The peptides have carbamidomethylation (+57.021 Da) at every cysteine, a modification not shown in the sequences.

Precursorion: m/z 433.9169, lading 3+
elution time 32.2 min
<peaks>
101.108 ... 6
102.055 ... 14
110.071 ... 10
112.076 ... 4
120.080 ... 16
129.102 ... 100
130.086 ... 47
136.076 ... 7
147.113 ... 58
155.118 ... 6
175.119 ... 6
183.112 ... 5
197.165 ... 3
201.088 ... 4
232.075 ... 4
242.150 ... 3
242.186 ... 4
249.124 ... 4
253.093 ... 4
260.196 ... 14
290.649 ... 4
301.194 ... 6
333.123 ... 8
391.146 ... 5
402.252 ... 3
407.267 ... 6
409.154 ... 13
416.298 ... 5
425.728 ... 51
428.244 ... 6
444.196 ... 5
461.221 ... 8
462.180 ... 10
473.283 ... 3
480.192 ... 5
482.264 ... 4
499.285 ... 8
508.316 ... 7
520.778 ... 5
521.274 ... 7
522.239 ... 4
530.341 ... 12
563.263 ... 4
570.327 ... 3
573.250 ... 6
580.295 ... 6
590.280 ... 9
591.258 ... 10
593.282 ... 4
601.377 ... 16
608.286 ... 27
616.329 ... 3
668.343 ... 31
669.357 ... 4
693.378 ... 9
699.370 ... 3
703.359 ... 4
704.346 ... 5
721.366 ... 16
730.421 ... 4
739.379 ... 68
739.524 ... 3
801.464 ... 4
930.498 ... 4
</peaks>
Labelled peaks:
- 147.113: y1 +K
- 416.298: y3 +LR
- 530.341: y4 +N
- 601.377: y5 +A
- 301.194: y5²⁺
- 730.421: y6 +E
- 801.464: y7 +A
- 930.498: y8 +E
- 242.186: b2 +KL
- 499.285: b4 +QE
- 570.327: b5 +A
- 699.370: b6 +E
- 129.102: y1-H2O
- 130.086: y1-NH3
- 520.778: y9-H2O²⁺
- 521.274: y9-NH3²⁺
- 482.264: b4-NH3
- 101.108: a1
- 428.244: precursor-NH3³⁺
- 102.055: E immonium
Best candidate: KLQEAEANLRK (95%)
Mods: none; Molecular formula: C55H98N18O18; Calculated mass: 1298.7306 Da; Bond coverage: 8 of 10; From protein: Rho GTPase-activating protein 45 (Arhgap45, Q3TBD2); Organism: Mus musculus; Precursor neutral mass: 1298.729 Da
Likely co-fragmented peptide: KACTFIK [z=2] - y2 260.196, y3 407.267, b4 461.221, y4 508.316, b5 608.286, y5 668.343, b6 721.366, y6 739.379

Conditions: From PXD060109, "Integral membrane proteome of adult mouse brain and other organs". Source species: Mus musculus. Recorded for this sample: genotype: wild type; material: spleen; extract: integral membrane fraction (carbonate-extracted); time: adult. Protease: trypsin.